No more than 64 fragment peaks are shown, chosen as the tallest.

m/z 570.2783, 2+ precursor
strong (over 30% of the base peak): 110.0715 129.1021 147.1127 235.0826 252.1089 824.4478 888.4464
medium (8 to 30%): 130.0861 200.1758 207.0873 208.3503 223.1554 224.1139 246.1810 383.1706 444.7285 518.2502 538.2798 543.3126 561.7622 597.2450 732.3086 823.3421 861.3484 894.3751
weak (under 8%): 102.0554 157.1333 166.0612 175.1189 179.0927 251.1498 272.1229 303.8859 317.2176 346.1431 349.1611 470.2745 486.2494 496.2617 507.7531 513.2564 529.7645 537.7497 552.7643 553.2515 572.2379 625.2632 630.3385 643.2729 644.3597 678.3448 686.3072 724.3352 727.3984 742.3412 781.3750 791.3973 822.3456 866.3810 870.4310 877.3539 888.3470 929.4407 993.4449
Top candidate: NHPM[Oxidation]TPEAVK, probability 99%
Modifications: oxidation on M4
Monoisotopic mass: 1138.5441 Da
Precursor error: -1.8 ppm
Explained intensity: 78%
Cleavages seen: 8 of 9
Protein: Peroxisomal multifunctional enzyme type 2 (HSD17B4, P51659)
Order not shown by the fragments: P6-E7
Ion assignments:
immonium E 102.0554
immonium H 110.0715
y1-H2O 129.1021
y1-NH3 130.0861
y1 147.1127
a2 224.1139
b2-NH3 235.0826
y2 246.1810
b2 252.1089
y3 317.2176
internal PM[Oxidation]T 346.1431
b3 349.1611
y8^2 444.7285
y9^2 513.2564
prec-CH4SO^2 538.2798
y5 543.3126
prec-NH3^2 561.7622
internal PM[Oxidation]TPE 572.2379
b5 597.2450
internal PM[Oxidation]TPEA 643.2729
y6 644.3597
y7-CH4SO 727.3984
y7 791.3973
b7 823.3421
y8-CH4SO 824.4478
a8 866.3810
y8-H2O 870.4310
b8-NH3 877.3539
y8 888.4464
b8 894.3751
b9-CH4SO 929.4407
b9 993.4449

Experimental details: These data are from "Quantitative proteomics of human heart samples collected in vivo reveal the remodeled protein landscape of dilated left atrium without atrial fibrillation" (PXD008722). Sampled organism(s): Homo sapiens. Sample conditions: material: right atrium biopsy; clinical group: mitral valve regurgitation; fraction: 6. The digest was prepared with trypsin. MS2 spectra: HCD, acquired on Q Exactive.